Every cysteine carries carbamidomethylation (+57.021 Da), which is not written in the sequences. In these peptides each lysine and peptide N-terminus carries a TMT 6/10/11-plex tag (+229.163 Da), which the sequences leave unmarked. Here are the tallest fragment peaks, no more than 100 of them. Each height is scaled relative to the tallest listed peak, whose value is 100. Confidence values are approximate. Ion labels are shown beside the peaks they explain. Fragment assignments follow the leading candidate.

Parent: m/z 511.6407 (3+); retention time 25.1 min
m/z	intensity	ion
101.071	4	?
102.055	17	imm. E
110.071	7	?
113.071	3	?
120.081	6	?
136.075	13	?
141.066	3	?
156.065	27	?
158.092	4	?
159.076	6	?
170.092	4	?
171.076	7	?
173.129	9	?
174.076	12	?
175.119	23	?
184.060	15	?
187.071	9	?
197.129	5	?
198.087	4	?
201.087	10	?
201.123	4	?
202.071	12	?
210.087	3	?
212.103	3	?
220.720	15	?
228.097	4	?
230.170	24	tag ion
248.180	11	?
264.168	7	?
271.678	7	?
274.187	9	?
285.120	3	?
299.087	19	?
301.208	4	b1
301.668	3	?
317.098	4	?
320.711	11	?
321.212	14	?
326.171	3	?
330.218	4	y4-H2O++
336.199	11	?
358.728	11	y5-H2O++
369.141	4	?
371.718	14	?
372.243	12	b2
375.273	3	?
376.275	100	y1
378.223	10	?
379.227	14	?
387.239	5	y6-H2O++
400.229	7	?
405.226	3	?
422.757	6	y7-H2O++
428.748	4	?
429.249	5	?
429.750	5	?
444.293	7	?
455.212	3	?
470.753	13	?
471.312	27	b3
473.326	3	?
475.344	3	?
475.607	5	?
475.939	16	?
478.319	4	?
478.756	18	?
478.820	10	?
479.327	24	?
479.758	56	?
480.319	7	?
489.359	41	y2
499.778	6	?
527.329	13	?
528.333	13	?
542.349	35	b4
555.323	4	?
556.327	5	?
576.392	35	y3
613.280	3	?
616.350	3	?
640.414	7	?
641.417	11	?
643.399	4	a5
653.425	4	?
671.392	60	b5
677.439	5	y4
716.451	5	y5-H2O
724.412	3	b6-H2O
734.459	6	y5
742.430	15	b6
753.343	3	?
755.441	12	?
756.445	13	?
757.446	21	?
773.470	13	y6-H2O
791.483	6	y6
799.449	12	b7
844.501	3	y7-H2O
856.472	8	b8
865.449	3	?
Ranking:
#1 AAVAEAGGTSLK [0.99]
Modifications: only the fixed ones
Theoretical neutral mass: 1531.8976 Da
Intensity explained: 41%
Bonds covered: 11 of 11
Measured neutral mass: 1531.900 Da
Termini: one end was not made by the enzyme

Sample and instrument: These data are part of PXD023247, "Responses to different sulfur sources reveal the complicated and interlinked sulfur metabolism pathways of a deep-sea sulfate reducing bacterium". The sample was sourced from Oceanidesulfovibrio marinus. Digestion: trypsin. Mass spectrometer Q Exactive Plus, fragmentation HCD.